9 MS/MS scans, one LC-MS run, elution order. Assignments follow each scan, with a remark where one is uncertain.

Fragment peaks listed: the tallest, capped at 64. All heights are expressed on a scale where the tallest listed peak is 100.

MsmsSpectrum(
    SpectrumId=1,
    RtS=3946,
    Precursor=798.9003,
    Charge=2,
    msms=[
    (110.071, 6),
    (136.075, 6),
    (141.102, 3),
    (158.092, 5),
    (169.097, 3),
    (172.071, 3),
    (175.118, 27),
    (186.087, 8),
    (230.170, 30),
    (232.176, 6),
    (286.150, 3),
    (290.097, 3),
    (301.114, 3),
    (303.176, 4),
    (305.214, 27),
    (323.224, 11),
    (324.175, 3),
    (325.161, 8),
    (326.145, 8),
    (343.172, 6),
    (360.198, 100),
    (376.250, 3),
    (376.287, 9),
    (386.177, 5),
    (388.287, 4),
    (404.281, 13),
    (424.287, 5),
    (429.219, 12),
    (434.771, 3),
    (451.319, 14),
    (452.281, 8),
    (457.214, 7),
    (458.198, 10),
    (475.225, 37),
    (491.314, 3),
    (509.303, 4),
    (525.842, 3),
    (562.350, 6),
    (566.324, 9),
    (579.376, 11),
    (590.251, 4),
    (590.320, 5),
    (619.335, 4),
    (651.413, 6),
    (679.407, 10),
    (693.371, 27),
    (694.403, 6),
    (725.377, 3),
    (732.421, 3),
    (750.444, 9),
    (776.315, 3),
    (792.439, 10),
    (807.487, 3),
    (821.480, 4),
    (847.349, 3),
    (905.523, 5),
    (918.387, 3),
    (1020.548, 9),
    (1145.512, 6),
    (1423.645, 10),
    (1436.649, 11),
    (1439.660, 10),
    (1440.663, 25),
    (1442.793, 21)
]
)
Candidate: [TMTpro]-FGGLAAGEDN[Deamidated]GQR (prob. 0.99)
Theoretical neutral mass: 1595.7864 Da; Cleavages seen: 11 of 12; Source protein: Alkyldihydroxyacetonephosphate synthase, peroxisomal (Agps, Q8C0I1); Stretches of unproven order: G7-E8
Labelled peaks: 175.118 = y1 +R, 303.176 = y2 +Q, 360.198 = y3 +G, 475.225 = y4 +N[Deamidated], 590.251 = y5 +D, 776.315 = y7 +GE, 847.349 = y8 +A, 918.387 = y9 +A, 1145.512 = y12 +GGL, 452.281 = b1 +[TMTpro]-F, 509.303 = b2 +G, 566.324 = b3 +G, 679.407 = b4 +L, 750.444 = b5 +A, 821.480 = b6 +A, 158.092 = y1-NH3, 286.150 = y2-NH3, 343.172 = y3-NH3, 457.214 = y4-H2O, 458.198 = y4-NH3, 424.287 = a1, 651.413 = a4, 186.087 = int GQ, 301.114 = int N[Deamidated]GQ, 305.214 = intact tag

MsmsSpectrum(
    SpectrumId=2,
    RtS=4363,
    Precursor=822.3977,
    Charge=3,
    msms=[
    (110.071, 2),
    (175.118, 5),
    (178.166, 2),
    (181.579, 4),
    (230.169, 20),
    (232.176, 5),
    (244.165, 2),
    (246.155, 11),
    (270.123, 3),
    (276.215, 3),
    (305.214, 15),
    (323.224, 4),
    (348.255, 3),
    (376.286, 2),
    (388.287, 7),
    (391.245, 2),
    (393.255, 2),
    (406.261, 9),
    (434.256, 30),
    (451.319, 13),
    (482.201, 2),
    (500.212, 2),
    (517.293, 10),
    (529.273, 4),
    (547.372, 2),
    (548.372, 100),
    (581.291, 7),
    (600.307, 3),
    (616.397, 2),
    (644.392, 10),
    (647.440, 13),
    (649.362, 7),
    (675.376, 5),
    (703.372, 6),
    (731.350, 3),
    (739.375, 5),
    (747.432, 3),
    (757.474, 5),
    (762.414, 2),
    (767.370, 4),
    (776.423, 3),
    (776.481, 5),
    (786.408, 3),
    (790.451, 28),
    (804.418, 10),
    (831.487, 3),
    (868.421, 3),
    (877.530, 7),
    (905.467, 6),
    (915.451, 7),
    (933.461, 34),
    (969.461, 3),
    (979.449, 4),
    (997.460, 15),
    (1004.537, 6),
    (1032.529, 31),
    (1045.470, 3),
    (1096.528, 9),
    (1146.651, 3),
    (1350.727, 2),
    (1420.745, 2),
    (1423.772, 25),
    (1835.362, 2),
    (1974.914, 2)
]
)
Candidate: [TMTpro]-EPLLSSSEN[Deamidated]GTGGAEMAPADAR (prob. 0.90)
Theoretical neutral mass: 2464.1712 Da; Cleavages seen: 9 of 21; Source protein: Rho guanine nucleotide exchange factor 1 (Arhgef1, Q61210); Stretches of unproven order: P2-L3, S5-T11, G12-E15, P18-D20
Labelled peaks: 175.118 = y1 +R, 246.155 = y2 +A, 529.273 = y5 +PAD, 600.307 = y6 +A, 731.350 = y7 +M, 1045.470 = y11, 434.256 = b1 +[TMTpro]-E, 644.392 = b3 +PL, 757.474 = b4 +L, 406.261 = a1, 616.397 = a3, 305.214 = intact tag

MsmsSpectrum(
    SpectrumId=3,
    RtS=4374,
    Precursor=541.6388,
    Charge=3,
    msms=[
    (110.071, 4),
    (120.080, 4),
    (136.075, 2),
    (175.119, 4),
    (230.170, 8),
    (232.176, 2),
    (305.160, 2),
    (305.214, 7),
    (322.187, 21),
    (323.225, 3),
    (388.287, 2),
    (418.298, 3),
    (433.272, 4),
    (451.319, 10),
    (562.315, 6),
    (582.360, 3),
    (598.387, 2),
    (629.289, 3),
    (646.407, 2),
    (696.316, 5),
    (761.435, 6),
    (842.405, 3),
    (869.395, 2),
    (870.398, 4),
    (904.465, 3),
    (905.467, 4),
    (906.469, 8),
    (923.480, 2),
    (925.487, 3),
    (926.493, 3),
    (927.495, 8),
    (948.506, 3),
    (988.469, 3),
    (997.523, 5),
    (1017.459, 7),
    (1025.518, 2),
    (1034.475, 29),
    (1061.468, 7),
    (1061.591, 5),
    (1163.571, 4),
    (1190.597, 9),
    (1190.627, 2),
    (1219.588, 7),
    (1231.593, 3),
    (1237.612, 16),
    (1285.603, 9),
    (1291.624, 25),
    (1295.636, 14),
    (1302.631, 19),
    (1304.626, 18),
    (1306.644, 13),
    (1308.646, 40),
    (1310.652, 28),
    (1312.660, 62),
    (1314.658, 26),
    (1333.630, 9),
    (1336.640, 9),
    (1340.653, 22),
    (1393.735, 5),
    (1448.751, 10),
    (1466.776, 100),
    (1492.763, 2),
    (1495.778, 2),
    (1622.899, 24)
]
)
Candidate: [TMTpro]-QEIAQEFK[TMTpro] plus a sodium ion in place of a proton (+21.982 Da), site not determined (prob. 0.40)
Labelled peaks: 451.319 = y1 +K[TMTpro], 598.387 = y2 +F, 948.506 = y5 +AQE[Cation:Na], 1061.591 = y6 +I, 1190.627 = y7 +E, 433.272 = b1 +[TMTpro]-Q, 562.315 = b2 +E, 1025.518 = b6, 997.523 = a6, 1622.899 = parent, 120.080 = Imm-F, 305.214 = intact tag

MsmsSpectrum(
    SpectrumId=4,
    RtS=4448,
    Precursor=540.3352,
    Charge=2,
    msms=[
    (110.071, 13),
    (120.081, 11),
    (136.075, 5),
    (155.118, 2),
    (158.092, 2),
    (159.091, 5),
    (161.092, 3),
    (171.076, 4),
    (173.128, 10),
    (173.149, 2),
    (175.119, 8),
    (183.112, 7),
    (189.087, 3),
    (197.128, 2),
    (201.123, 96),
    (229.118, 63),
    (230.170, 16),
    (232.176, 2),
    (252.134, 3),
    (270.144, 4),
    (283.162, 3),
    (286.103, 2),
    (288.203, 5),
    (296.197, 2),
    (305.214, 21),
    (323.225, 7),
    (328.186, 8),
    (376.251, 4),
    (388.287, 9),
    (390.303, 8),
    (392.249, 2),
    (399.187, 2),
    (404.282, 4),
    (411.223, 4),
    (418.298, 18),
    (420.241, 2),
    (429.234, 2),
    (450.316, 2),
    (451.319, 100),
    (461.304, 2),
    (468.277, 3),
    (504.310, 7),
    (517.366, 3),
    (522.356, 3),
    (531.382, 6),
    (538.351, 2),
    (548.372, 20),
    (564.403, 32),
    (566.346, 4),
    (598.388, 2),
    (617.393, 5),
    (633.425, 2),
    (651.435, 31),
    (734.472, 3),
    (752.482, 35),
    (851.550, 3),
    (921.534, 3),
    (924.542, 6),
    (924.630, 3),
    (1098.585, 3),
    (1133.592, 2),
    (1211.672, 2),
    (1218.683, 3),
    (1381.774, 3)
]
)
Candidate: DLVTSLK[TMTpro] (prob. 0.98)
Theoretical neutral mass: 1078.6559 Da; Cleavages seen: 5 of 6; Source protein: Prolyl 4-hydroxylase subunit alpha-1 (P4ha1, Q60715); Stretches of unproven order: D1-L2
Labelled peaks: 451.319 = y1 +K[TMTpro], 564.403 = y2 +L, 651.435 = y3 +S, 752.482 = y4 +T, 851.550 = y5 +V, 229.118 = b2 +DL, 328.186 = b3 +V, 429.234 = b4 +T, 633.425 = y3-H2O, 734.472 = y4-H2O, 411.223 = b4-H2O, 201.123 = a2, 161.092 = int TS-CO, 171.076 = int TS-H2O, 189.087 = int TS, 305.214 = intact tag

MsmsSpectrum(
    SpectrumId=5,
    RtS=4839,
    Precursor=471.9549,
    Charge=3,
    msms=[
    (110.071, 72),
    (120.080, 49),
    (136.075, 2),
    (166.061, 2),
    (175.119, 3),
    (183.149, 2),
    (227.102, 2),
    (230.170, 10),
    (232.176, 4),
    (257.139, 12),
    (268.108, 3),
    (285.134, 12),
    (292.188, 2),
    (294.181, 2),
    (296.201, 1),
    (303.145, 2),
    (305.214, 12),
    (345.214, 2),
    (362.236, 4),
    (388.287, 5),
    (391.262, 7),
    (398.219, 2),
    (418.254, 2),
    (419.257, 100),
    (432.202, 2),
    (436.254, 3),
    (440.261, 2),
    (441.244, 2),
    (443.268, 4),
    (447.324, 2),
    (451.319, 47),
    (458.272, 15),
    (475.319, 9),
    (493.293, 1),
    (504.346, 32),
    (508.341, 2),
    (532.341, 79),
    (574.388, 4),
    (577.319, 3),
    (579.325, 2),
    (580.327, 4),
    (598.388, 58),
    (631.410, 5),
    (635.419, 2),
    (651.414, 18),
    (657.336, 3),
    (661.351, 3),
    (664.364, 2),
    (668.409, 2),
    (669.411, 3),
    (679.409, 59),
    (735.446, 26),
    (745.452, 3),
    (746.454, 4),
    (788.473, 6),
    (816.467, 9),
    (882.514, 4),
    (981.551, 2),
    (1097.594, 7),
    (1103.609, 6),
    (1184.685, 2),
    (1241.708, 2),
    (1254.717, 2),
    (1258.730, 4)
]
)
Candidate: [TMTpro]-GLVGNPLPSVR at M+1 (prob. 0.65)
Labelled peaks: 175.119 = y1 +R, 458.272 = y4 +PSV, 668.409 = y6 +PL, 362.236 = b1 +[TMTpro]-G, 475.319 = b2 +L, 574.388 = b3 +V, 631.410 = b4 +G, 745.452 = b5 +N, 440.261 = y4-H2O, 441.244 = y4-NH3, 447.324 = a2, 305.214 = intact tag, 669.411 = y6 M+1, 746.454 = b5 M+1

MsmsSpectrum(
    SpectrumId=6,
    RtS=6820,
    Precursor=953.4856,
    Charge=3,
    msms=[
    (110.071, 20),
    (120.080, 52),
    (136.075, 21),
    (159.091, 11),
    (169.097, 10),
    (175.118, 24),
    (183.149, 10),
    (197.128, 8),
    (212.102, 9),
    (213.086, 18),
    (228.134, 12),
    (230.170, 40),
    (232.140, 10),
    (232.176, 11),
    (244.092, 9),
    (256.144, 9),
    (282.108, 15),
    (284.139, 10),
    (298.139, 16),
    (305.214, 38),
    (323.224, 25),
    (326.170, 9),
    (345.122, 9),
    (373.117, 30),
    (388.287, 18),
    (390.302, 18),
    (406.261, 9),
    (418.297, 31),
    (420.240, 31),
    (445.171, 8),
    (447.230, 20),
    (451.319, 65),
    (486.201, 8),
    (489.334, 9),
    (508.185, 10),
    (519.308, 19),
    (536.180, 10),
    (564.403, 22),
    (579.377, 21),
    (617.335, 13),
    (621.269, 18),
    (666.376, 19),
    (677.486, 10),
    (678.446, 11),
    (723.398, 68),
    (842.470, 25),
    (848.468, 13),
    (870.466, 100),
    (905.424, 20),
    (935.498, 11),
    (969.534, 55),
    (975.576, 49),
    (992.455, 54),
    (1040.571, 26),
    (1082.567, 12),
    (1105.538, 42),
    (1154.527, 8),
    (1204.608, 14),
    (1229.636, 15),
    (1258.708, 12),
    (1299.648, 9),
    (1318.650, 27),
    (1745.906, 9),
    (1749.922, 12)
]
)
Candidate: [TMTpro]-DVFGFVAGSDQLNVISC[Carbamidomethyl]QGLSQGR (prob. 0.99)
Theoretical neutral mass: 2857.4353 Da; Cleavages seen: 17 of 23; Source protein: Collagen alpha-1(VI) chain (Col6a1, Q04857); Stretches of unproven order: G8-D10, Q11-L12, C17-Q18, G19-L20, S21-Q22
Labelled peaks: 175.118 = y1 +R, 232.140 = y2 +G, 447.230 = y4 +SQ, 617.335 = y6 +GL, 905.424 = y8 +C[Carbamidomethyl]Q, 992.455 = y9 +S, 1105.538 = y10 +I, 1204.608 = y11 +V, 1318.650 = y12 +N, 420.240 = b1 +[TMTpro]-D, 519.308 = b2 +V, 666.376 = b3 +F, 723.398 = b4 +G, 870.466 = b5 +F, 969.534 = b6 +V, 1040.571 = b7 +A, 1299.648 = b10 +GSD, 842.470 = a5, 228.134 = int LN, 244.092 = int DQ, 120.080 = Imm-F, 305.214 = intact tag

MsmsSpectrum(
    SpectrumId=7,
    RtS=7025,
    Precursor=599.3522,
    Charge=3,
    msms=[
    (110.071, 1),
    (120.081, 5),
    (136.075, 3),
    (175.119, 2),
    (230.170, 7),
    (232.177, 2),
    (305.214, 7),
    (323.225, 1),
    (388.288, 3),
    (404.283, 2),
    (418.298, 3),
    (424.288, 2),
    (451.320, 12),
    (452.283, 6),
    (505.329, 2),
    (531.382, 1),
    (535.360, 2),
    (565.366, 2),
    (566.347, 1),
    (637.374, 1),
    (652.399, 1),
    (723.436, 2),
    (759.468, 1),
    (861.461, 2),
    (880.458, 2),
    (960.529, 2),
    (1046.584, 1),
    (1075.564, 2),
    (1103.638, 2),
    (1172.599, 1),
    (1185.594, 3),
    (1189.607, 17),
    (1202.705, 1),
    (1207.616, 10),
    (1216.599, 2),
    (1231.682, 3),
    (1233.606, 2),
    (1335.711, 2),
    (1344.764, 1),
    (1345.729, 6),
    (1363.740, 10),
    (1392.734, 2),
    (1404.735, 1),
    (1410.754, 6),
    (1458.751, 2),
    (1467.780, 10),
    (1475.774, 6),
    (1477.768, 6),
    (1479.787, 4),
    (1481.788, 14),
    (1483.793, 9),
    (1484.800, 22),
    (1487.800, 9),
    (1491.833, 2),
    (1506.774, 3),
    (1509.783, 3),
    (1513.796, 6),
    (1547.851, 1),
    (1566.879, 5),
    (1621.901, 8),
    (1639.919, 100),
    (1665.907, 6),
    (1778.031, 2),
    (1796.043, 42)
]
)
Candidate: [TMTpro]-FLSAIVSSVDK[TMTpro] with a sodium ion in place of a proton (+21.982 Da); the site is not settled (prob. 0.40)
Labelled peaks: 451.320 = y1 +K[TMTpro], 861.461 = y5, 960.529 = y6 +V, 1231.682 = y9 +SAI, 1344.764 = y10 +L, 452.283 = b1 +[TMTpro]-F, 565.366 = b2 +L, 652.399 = b3 +S, 723.436 = b4 +A, 1345.729 = b10, 424.288 = a1, 1796.043 = parent, 120.081 = Imm-F, 305.214 = intact tag

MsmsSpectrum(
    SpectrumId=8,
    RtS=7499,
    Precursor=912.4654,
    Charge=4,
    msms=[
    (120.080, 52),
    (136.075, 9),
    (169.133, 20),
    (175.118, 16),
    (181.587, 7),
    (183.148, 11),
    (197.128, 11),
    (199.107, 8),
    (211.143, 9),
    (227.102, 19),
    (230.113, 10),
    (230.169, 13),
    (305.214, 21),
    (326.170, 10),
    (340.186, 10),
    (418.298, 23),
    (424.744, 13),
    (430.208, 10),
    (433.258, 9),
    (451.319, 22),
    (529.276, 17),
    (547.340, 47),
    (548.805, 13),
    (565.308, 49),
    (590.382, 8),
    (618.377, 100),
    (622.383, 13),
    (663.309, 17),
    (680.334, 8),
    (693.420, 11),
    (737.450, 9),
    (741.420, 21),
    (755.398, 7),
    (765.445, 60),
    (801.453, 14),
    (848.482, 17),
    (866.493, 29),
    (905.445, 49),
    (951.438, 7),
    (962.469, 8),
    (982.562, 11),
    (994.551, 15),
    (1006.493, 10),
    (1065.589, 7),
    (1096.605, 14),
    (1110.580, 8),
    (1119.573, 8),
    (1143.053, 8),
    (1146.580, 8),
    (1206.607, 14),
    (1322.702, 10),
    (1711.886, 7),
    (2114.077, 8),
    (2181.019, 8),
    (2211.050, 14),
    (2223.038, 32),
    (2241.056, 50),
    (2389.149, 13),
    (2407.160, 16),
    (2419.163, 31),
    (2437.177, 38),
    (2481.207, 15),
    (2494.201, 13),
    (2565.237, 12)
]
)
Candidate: [TMTpro]-LEAFTQATPVPLEFVQQAQSLTPQDYNLR plus a calcium ion in place of two protons (+37.947 Da), site not determined (prob. 0.90)
Source protein: Protein PRRC1 (Prrc1, Q3UPH1)
Labelled peaks: 175.118 = y1 +R, 565.308 = y4 +YNL, 680.334 = y5 +D, 905.445 = y7 +PQ, 1006.493 = y8 +T, 1119.573 = y9 +L, 1206.607 = y10 +S, 1143.053 = y19²⁺, 2481.207 = y21 +PV, 418.298 = b1 +[TMTpro]-L, 547.340 = b2 +E, 618.377 = b3 +A, 765.445 = b4 +F, 866.493 = b5 +T, 994.551 = b6 +Q, 1065.589 = b7 +A, 2114.077 = b16, 663.309 = y5-NH3, 2565.237 = y22-NH3, 848.482 = b5-H2O, 590.382 = a3, 737.450 = a4, 169.133 = int PV-CO, 183.148 = int PL-CO, 197.128 = int PV, 199.107 = int TP, 211.143 = int PL, 230.113 = int TQ, 120.080 = Imm-F, 136.075 = Imm-Y, 305.214 = intact tag

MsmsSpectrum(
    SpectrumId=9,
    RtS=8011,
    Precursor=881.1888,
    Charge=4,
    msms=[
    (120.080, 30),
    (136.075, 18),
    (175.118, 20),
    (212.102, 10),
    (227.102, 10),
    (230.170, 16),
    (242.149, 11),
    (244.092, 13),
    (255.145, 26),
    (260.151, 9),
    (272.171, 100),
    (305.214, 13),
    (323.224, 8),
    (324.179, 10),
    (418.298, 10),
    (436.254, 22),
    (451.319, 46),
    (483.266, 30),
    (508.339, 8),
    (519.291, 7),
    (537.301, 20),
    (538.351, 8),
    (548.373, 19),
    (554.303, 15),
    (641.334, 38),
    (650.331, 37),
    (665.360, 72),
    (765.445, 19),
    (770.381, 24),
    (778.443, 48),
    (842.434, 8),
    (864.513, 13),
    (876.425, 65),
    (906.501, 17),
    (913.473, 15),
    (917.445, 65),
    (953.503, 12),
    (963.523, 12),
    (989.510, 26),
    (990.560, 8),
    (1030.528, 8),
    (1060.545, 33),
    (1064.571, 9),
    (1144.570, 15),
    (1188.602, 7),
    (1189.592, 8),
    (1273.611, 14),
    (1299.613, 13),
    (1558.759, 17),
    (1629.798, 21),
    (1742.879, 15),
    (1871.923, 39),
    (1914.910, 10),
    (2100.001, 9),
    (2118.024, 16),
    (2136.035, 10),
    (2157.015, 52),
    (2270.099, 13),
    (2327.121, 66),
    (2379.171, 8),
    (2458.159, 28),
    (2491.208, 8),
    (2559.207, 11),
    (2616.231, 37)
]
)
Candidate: no peptide assigned

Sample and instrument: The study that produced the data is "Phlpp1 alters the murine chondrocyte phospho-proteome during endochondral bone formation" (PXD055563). Sampled organism(s): Mus musculus. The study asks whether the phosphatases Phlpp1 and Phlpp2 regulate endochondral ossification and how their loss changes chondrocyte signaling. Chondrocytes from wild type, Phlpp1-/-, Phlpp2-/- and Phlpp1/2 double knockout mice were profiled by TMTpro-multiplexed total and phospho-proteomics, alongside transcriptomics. Experimental condition: material: chondrocytes; extract: total protein (unenriched); fraction: 12. Digest: trypsin. Spectra were acquired on Orbitrap Fusion Lumos.